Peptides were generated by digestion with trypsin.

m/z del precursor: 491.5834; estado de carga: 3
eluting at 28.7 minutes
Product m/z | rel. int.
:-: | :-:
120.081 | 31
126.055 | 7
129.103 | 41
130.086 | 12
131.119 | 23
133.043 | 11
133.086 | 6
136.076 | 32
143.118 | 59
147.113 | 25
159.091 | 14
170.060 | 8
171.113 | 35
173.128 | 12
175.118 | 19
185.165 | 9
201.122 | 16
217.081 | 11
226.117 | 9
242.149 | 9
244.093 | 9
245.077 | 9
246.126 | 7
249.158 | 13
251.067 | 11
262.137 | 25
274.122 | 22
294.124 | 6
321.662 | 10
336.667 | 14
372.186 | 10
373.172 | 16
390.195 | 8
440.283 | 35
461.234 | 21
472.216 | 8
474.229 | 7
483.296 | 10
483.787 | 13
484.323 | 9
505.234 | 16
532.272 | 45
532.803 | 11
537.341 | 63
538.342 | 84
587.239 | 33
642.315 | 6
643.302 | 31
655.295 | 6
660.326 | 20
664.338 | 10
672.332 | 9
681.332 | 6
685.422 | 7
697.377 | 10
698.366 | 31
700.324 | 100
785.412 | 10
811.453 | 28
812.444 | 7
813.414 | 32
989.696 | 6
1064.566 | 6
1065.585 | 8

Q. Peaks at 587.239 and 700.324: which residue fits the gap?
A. Gap of 113.085 observed, consistent with residue mass 113.084 for leucine or isoleucine (L/I).

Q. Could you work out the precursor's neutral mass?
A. 1471.728 Da [(m/z − 1.00728) × 3].

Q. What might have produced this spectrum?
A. DEARDLLQAAQDK
Probability correct: 99%

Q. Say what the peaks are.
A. 129.103 = y(1)-H2O, 130.086 = y(1)-NH3, 147.113 = y(1), 217.081 = a(2), 245.077 = b(2), 262.137 = y(2), 294.124 = b(5)++, 321.662 = y(6)-H2O++, 372.186 = y(3)-H2O, 373.172 = y(3)-NH3, 390.195 = y(3), 461.234 = y(4), 472.216 = b(4), 532.272 = y(5), 587.239 = b(5), 642.315 = y(6)-H2O, 643.302 = y(6)-NH3, 655.295 = b(12)-NH3++, 660.326 = y(6), 672.332 = a(6), 700.324 = b(6), 785.412 = a(7), 813.414 = b(7)

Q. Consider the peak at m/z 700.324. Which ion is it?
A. The ion b(6) gives the peak at m/z 700.324; it corresponds to the first 6 residues (DEARDL), charge 1+.